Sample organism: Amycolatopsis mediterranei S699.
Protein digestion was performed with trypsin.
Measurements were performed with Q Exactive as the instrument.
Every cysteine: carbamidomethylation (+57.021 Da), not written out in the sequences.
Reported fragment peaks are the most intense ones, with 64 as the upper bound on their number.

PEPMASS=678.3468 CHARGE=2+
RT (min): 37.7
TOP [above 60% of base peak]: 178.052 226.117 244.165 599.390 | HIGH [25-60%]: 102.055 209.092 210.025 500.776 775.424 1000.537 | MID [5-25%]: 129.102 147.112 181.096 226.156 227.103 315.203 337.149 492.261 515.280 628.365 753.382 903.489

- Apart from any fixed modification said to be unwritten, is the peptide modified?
  No, there is none to report.

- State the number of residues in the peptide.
  It contains 12 residues.

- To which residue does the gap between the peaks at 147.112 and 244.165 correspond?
  The step is 97.053; proline (P) has residue mass 97.053 and matches it.

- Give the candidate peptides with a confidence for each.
  - EPEPQFIEAAPK (99%)

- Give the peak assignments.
  102.055 [a1], 129.102 [y1-18], 147.112 [y1], 209.092 [b2-18], 226.117 [PQ internal], 226.156 [y2-18], 227.103 [b2], 244.165 [y2], 315.203 [y3], 492.261 [y9-17^2], 500.776 [y9^2], 515.280 [y5], 628.365 [y6], 775.424 [y7], 903.489 [y8], 1000.537 [y9]

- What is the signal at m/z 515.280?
  m/z 515.280, ion y5, the last 5 residues (EAAPK), charge 1+.

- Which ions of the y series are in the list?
  y1, y2, y3, y5, y6, y7, y8 and y9.

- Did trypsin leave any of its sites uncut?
  No site was missed.

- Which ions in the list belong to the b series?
  b2.